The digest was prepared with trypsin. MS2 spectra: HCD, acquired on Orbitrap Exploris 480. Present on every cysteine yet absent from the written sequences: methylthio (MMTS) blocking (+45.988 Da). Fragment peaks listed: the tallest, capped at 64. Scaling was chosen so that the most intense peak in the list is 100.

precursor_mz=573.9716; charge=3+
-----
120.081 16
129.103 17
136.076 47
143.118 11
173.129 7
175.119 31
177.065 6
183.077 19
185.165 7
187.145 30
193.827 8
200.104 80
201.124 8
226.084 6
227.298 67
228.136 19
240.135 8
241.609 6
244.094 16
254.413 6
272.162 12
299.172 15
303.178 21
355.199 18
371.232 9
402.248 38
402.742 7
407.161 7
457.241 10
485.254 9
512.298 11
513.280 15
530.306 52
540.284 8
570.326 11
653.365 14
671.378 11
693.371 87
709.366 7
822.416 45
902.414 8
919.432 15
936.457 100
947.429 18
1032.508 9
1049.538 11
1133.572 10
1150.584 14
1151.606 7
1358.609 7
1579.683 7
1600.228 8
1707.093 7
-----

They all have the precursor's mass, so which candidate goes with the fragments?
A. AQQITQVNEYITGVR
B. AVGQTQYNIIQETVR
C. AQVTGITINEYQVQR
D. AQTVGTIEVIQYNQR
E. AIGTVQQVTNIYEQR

C fits best. Matching the b and y ions to the spectrum gives 2 for A, 3 for B, 14 for C, 6 for D and 5 for E.

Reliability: 99%
Peak assignments:
* 175.119 = y1
* 303.178 = y2
* 402.248 = y3
* 530.306 = y4
* 693.371 = y5
* 822.416 = y6
* 936.457 = y7
* 1049.538 = y8
* 1150.584 = y9
* 200.104 = b2
* 299.172 = b3
* 457.241 = b5
* 570.326 = b6
* 671.378 = b7
* 512.298 = y4-H2O
* 513.280 = y4-NH3
* 919.432 = y7-NH3
* 1032.508 = y8-NH3
* 1133.572 = y9-NH3
* 183.077 = b2-NH3
* 653.365 = b7-H2O
* 173.129 = int. VT-CO
* 201.124 = int. VT
* 226.084 = int. NE-H2O
* 228.136 = int. QV
* 244.094 = int. NE
* 272.162 = int. TGI
* 371.232 = int. VTGI
* 407.161 = int. NEY
* 136.076 = imm. Y